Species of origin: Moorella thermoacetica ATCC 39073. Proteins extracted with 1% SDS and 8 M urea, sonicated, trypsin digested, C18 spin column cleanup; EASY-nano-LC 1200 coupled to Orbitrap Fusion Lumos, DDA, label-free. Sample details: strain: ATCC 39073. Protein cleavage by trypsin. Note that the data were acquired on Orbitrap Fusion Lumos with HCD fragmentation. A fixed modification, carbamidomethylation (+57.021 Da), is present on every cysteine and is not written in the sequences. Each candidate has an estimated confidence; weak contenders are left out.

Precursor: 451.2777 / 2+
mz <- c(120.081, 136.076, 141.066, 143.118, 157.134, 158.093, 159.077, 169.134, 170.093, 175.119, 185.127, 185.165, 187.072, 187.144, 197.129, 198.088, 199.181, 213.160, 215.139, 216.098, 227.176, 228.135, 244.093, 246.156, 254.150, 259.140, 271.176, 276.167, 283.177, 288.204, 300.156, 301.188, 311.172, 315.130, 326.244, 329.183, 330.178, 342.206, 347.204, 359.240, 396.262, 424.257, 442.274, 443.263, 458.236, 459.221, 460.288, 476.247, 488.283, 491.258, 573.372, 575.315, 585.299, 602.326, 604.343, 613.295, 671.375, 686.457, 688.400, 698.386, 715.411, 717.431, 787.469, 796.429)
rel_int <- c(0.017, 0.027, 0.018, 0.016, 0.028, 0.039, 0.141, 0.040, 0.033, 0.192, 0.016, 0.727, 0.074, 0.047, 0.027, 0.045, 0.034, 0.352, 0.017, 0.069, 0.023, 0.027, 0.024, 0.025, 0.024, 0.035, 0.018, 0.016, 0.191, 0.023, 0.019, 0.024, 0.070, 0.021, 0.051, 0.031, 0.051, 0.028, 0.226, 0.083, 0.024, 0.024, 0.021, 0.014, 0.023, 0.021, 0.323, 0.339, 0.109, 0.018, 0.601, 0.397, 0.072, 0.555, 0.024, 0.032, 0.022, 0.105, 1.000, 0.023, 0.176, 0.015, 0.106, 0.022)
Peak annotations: 175.119 (y(1)), 246.156 (y(2)), 347.204 (y(3)), 460.288 (y(4)), 573.372 (y(5)), 686.457 (y(6)), 216.098 (b(3)), 329.183 (b(4)), 158.093 (y(1)-17), 330.178 (y(3)-17), 442.274 (y(4)-18), 443.263 (y(4)-17), 198.088 (b(3)-18), 311.172 (b(4)-18), 424.257 (b(5)-18), 301.188 (a(4))
Top hit: GGTILLTAR
Certainty: very strong, 99%
Calculated mass: 900.5393 Da
Precursor error: +1.8 ppm
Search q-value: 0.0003
Observed mass: 900.541 Da
Order taken from the database: G1-T3
Likely co-fragmented peptide: LVLVEATR/2 at m/z 450.78, with 213.160 (b(2)), 276.167 (y(2)), 326.244 (b(3)), 476.247 (y(4)), 575.315 (y(5)), 688.400 (y(6)), 787.469 (y(7))